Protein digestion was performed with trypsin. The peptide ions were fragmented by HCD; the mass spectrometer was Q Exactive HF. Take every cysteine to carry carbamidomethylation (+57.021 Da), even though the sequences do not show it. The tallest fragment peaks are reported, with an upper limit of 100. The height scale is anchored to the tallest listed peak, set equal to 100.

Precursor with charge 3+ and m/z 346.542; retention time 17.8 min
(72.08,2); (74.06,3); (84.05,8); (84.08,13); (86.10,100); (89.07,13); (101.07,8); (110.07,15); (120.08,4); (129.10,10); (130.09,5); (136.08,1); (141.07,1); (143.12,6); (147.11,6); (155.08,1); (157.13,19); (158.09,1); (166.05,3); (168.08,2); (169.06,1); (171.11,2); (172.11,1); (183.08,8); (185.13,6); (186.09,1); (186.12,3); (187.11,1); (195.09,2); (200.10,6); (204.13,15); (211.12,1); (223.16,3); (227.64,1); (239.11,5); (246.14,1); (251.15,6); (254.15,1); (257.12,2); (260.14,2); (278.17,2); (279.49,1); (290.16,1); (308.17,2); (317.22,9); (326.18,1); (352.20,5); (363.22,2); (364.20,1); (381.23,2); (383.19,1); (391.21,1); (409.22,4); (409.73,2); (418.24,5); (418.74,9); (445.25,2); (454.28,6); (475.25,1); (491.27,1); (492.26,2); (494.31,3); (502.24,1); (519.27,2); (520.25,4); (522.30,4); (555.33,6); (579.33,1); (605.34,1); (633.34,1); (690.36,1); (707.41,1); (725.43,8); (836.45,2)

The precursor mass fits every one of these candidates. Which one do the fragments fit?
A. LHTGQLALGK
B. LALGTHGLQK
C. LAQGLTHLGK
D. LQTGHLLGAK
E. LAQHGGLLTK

Option C.

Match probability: 0.99
Assigned peaks:
- y1++, 74.06
- imm(Q-NH3), 84.05
- imm(K-NH3), 84.08
- imm(L/I), 86.10
- imm(Q), 101.07
- imm(H), 110.07
- y1-H2O, 129.10
- y1-NH3, 130.09
- int. GL-CO, 143.12
- y1, 147.11
- a2, 157.13
- int. QG-CO, 158.09
- int. GL, 171.11
- int. AQ-CO, 172.11
- b2, 185.13
- int. QG, 186.09
- y2-H2O, 186.12
- y2-NH3, 187.11
- int. AQ, 200.10
- y2, 204.13
- int. TH-CO, 211.12
- int. HL-CO, 223.16
- y4++, 227.64
- int. TH, 239.11
- int. HL, 251.15
- int. AQG, 257.12
- y5++, 278.17
- int. HLG, 308.17
- y3, 317.22
- b4-H2O, 352.20
- y7++, 363.22
- int. GLTH, 409.22
- y8-H2O++, 418.24
- y8-NH3++, 418.74
- y4, 454.28
- y5, 555.33
- y7, 725.43
- y8-NH3, 836.45